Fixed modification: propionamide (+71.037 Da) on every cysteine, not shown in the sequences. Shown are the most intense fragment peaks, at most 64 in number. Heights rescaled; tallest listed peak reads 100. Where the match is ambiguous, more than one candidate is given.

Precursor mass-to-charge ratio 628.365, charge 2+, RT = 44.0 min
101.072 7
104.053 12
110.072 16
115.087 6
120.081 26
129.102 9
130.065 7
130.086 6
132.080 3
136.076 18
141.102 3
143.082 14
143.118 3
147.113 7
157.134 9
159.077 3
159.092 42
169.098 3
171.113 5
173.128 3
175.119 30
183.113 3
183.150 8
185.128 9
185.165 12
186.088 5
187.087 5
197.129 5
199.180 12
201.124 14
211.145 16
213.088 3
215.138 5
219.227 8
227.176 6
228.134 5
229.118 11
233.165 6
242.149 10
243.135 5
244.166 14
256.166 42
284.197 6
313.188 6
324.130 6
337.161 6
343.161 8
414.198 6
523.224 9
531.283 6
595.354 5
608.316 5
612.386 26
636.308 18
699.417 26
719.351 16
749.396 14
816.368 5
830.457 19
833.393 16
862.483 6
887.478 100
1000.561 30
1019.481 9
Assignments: y1 +R 175.119, y5 612.386, y6 +S 699.417, y7 +M 830.457, y8 +G 887.478, y9 +L 1000.561, b2 +AA 143.082, b3 +L 256.166, y5-NH3 595.354, a2 115.087, int(LLG) 284.197, immonium M 104.053
Ranking:
#1 AALLGMSPLLNR	very high
Bond coverage: 7 of 11; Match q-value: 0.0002; Observed mass: 1254.715 Da; Stretches of unproven order: P8-N11
Apparently also in the isolation window: AQHADLILWNGMNLER (3+), giving b3 337.161, b5 523.224, b6 636.308, y6 719.351, b7 749.396, y7 833.393, b8 862.483, y8 1019.481

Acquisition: Digestion was done with trypsin. Measurements were performed with Q Exactive as the instrument.